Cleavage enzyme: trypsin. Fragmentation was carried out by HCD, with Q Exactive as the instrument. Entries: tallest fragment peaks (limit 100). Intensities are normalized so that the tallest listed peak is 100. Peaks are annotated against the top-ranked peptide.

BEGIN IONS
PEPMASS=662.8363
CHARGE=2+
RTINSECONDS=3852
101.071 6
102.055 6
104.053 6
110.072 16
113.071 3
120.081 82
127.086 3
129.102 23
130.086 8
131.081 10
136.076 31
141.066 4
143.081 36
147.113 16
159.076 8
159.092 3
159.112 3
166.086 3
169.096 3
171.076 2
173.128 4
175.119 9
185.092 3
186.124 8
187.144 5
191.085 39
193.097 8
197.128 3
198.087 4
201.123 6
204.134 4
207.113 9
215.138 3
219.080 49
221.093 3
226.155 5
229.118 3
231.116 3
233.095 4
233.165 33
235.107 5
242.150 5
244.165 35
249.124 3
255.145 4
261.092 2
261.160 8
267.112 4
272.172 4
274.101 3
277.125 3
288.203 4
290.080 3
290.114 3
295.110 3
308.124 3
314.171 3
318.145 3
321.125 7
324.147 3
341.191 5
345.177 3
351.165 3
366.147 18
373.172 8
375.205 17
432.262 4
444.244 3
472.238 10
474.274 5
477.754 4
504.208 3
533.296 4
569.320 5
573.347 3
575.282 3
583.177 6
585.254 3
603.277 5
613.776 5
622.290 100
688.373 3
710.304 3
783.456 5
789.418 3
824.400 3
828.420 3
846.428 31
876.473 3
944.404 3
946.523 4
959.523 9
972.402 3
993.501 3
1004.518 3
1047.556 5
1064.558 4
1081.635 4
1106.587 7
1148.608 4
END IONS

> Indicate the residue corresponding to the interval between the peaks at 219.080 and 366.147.
The residue mass of phenylalanine (F) is 147.068, which matches the gap of 147.067.

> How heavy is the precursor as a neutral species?
Result 1323.658 Da; calc: (m/z − 1.00728) × 2.

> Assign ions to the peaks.
- y1 +K, 147.113
- y2 +P, 244.165
- y3 +M, 375.205
- y4 +V, 474.274
- y5 +V, 573.347
- y6 +D, 688.373
- y7 +T, 789.418
- y9 +IG, 959.523
- y10 +F, 1106.587
- b2 +SM, 219.080
- b3 +F, 366.147
- y1-H2O, 129.102
- y1-NH3, 130.086
- y2-H2O, 226.155
- y8-H2O, 828.420
- a2, 191.085
- int GTD, 274.101
- int DVV, 314.171
- int GTDV, 373.172
- immonium M, 104.053
- immonium F, 120.081

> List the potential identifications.
SMFIGTDVVMPK, probability 99%